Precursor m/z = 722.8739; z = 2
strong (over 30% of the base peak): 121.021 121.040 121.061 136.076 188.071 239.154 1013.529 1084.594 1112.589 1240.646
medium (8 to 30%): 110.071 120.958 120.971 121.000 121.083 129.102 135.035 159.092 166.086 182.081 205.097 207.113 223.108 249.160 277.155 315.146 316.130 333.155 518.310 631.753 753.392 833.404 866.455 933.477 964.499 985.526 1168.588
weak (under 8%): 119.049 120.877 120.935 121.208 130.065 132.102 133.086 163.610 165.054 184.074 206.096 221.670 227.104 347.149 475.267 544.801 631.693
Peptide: LYAARQYFVQW
Match confidence: confident
Modified residues: none
Molecular formula: C71H97N17O16
Error: +2.3 ppm
Explained intensity: 47%
Cleavages seen: 5 of 10
Protein match: Deoxynucleoside triphosphate triphosphohydrolase SAMHD1 (SAMHD1, Q9Y3Z3)
Protein positions: 562-572
Taxon: Homo sapiens
Order not fixed by the main ion series: L1-Y2, A3-Y7
Ion assignments: 205.097 [y1] | 333.155 [y2] | 1168.588 [y9] | 277.155 [b2] | 866.455 [b7] | 1013.529 [b8] | 1112.589 [b9] | 1240.646 [b10] | 315.146 [y2-H2O] | 316.130 [y2-NH3] | 249.160 [a2] | 985.526 [a8] | 1084.594 [a9] | 136.076 [immonium Y] | 159.092 [immonium W]

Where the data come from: The biological material was derived from Homo sapiens. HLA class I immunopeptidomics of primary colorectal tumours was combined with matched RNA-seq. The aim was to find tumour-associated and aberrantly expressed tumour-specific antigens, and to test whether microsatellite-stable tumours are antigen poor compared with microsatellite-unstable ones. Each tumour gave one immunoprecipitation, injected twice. Sample details: material: primary tumor tissue (colon); clinical group: colorectal adenocarcinoma; extract: HLA class I peptides (W6/32 immunoprecipitation). The peptides were not produced by a protease digestion step. Recorded on Orbitrap Ascend.